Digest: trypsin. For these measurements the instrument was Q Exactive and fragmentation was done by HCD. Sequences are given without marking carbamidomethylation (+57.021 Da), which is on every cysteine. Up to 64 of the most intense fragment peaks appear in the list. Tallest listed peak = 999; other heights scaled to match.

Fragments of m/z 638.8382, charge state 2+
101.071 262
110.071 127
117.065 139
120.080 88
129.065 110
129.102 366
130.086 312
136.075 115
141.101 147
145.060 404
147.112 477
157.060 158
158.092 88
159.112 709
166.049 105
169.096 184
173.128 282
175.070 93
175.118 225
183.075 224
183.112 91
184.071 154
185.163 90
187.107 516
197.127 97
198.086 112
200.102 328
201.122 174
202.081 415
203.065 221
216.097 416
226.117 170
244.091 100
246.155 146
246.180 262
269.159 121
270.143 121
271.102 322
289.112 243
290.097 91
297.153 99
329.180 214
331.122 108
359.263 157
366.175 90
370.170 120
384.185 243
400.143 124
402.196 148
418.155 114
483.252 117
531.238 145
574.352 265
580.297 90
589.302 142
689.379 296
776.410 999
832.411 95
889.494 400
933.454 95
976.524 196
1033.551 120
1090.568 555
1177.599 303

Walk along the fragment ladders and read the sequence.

At charge 2+, a precursor m/z of 638.8382 gives a neutral mass of 1275.662 Da.

y-ion series, C-terminus onward, starting at 19.018 (water plus a proton):
y1 147.112: +128.094 = K
y2 246.180: +99.068 = V
y3 359.263: +113.083 = L/I
y5 574.352: +215.089 = possibly N + T, or Q + S
y6 689.379: +115.027 = D
y7 776.410: +87.031 = S
y8 889.494: +113.084 = L/I
y9 976.524: +87.030 = S
y10 1033.551: +57.027 = G
y11 1090.568: +57.017 = G
y12 1177.599: +87.031 = S
From the last y ion to the intact peptide (MH+): 99.07 = V

Putting the steps together: VSGGSLSD(215.089 Da)LVK. This is not a full sequence. Any L could be I.

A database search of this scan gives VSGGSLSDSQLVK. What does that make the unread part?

215.089 Da is SQ, whose residues add up to 215.091.
Whole peptide: calculated 1275.667 Da, measured 1275.662.

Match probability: 0.99
Explained peaks:
101.07: immonium Q
117.07: internal-SG-28
129.10: y1-18
130.09: y1-17
145.06: internal-SG
147.11: y1
159.11: a2
169.10: b2-18
173.13: internal-SL-28
175.07: internal-SD-28
183.11: internal-SL-18
184.07: internal-SGG-18
187.11: b2
198.09: internal-SQ-18
201.12: internal-SL
202.08: internal-SGG
203.07: internal-SD
216.10: internal-SQ
226.12: b3-18
246.18: y2
289.11: internal-SGGS
290.10: internal-SDS
329.18: internal-SQL
331.12: internal-DSQ
359.26: y3
370.17: b5-18
418.16: internal-SDSQ
483.25: b6-18
574.35: y5
580.30: y12-18^2+
589.30: y12^2+
689.38: y6
776.41: y7
889.49: y8
976.52: y9
1033.55: y10
1090.57: y11
1177.60: y12